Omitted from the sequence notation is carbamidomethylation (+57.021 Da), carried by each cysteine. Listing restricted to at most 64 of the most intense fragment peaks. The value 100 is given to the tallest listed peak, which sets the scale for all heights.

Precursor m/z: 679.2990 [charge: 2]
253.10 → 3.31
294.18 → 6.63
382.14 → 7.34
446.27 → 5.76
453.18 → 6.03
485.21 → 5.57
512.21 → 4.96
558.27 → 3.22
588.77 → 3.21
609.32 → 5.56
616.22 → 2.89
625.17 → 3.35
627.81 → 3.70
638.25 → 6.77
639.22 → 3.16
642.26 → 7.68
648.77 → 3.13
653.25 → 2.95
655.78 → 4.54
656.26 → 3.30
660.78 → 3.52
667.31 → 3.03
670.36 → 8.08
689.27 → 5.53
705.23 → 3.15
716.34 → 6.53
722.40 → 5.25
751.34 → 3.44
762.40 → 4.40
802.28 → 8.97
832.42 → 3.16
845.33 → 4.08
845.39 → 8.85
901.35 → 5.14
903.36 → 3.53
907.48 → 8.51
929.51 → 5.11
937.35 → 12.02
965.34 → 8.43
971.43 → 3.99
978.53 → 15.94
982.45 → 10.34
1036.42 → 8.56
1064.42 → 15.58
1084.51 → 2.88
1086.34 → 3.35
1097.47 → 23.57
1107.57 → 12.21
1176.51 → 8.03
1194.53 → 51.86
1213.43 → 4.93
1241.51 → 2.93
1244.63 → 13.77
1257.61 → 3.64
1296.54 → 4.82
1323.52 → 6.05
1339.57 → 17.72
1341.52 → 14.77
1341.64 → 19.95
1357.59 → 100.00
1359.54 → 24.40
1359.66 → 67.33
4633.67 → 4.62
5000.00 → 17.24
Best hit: YPDHECYVFK, probability 0.99
PTMs: only the fixed ones
Elemental formula: C63H84N14O18S
Error: +1.9 ppm
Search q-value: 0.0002
Observed mass: 1356.583 Da
Assignments: 294.18 [y2]; 382.14 [int. DHE]; 588.77 [y9-H2O^2+]; 639.22 [int. PDHEC]; 642.26 [b5]; 716.34 [y5]; 802.28 [b6]; 845.39 [y6]; 937.35 [a7]; 965.34 [b7]; 982.45 [y7]; 1036.42 [a8]; 1064.42 [b8]; 1097.47 [y8]; 1176.51 [y9-H2O]; 1194.53 [y9]; 1357.59 [precursor]

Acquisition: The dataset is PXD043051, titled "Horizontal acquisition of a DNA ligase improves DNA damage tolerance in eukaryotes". The analysed material came from Adineta vaga. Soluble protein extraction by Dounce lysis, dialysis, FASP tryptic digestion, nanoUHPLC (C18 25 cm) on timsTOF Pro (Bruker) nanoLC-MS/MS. Proteins were digested with trypsin. Tandem mass spectra were obtained on timsTOF Pro.